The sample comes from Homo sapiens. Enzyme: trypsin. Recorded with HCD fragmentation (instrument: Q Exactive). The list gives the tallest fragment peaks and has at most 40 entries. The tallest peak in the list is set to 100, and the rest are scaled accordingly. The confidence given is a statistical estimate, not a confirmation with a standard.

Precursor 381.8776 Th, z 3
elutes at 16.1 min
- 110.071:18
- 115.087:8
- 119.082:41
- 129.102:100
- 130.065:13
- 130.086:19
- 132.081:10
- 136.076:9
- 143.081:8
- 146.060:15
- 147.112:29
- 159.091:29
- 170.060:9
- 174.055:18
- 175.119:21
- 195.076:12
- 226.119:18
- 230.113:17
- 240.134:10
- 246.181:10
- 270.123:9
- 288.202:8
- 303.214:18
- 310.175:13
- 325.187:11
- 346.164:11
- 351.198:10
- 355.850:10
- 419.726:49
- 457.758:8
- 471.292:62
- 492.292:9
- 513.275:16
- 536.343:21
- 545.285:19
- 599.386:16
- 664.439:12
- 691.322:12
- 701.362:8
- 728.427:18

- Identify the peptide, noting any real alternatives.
  TQWEKPQVK
P(correct): 99%
Close rivals: nothing close

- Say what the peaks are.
    147.11 y1
  246.18 y2
  471.29 y4
  599.39 y5
  728.43 y6
  457.76 y7^2
  230.11 b2
  129.10 y1-18
  130.09 y1-17
  513.28 y8-17^2
  325.19 PQV internal
  159.09 imm. W

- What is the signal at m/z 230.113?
  The identity of the m/z 230.113 peak is b2: the first 2 residues (TQ), charge 1+.